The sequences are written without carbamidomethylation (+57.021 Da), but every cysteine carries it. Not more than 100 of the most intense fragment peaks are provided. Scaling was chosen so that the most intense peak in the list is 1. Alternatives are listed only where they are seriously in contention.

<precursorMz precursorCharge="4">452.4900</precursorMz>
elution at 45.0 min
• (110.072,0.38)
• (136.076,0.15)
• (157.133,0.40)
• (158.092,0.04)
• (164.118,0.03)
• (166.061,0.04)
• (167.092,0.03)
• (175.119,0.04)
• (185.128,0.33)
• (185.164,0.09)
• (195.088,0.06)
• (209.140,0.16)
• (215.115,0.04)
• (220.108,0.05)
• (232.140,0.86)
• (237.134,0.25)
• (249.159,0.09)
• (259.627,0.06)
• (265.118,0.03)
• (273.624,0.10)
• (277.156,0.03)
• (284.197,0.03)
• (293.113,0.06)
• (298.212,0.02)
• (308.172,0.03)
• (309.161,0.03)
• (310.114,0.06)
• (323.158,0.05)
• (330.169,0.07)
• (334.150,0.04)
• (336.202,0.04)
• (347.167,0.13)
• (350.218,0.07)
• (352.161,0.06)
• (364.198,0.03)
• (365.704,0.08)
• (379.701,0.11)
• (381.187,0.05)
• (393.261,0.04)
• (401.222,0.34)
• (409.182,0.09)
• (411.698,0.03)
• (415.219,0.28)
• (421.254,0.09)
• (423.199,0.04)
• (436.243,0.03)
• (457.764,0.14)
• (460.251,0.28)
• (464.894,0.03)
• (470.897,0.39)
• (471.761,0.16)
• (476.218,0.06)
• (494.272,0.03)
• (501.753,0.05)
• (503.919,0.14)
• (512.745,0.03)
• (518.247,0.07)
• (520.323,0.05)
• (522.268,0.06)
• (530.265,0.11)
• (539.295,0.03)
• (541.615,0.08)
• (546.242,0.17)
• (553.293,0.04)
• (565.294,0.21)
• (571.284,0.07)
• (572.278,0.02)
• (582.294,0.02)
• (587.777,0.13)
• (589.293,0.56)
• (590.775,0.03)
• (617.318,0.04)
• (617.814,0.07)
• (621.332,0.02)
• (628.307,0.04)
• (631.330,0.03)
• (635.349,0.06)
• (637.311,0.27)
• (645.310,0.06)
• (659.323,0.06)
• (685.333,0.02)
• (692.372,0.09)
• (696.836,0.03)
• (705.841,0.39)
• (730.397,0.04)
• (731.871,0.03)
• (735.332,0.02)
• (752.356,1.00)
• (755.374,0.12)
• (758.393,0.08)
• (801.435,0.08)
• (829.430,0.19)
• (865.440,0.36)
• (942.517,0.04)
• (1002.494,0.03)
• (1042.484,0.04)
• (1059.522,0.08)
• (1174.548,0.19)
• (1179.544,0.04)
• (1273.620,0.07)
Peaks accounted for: 175.119 (y1), 232.140 (y2), 347.167 (y3), 460.251 (y4), 589.293 (y5), 752.356 (y6), 865.440 (y7), 1002.494 (y8), 501.753 (y8++), 1059.522 (y9), 530.265 (y9++), 1174.548 (y10), 587.777 (y10++), 1273.620 (y11), 637.311 (y11++), 705.841 (y12++), 470.897 (y12+++), 755.374 (y13++), 503.919 (y13+++), 541.615 (y14+++), 565.294 (y15+++), 185.128 (b2), 298.212 (b3), 942.517 (b9), 471.761 (b9++), 158.092 (y1-NH3), 215.115 (y2-NH3), 571.284 (y5-H2O), 735.332 (y6-NH3), 628.307 (y11-H2O++), 696.836 (y12-H2O++), 157.133 (a2), 167.092 (int GH-CO), 195.088 (int GH), 209.140 (int VH-CO), 237.134 (int VH), 249.159 (int LY-CO), 265.118 (int YE-CO), 277.156 (int LY), 284.197 (int ALV), 293.113 (int YE), 308.172 (int GHL), 310.114 (int DGH), 336.202 (int VHV), 350.218 (int LVH), 352.161 (int HVD), 409.182 (int HVDG), 421.254 (int ALVH), 423.199 (int DGHL), 110.072 (immonium H), 136.076 (immonium Y)
Rank 1: IALVHVDGHLYELDGR
Probability correct: 0.90
Alternative assignments: none
Mods: none
Chemical formula: C81H127N23O24
Precursor error: -6.4 ppm
Matched intensity: 72%
Protein match: Ubiquitin carboxyl-terminal hydrolase isozyme L3 (UCHL3, P15374)
Taxon: Homo sapiens
Observed mass: 1805.931 Da
Stretches of unproven order: none

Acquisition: The specimen is from Homo sapiens. Precursor fragmentation: HCD.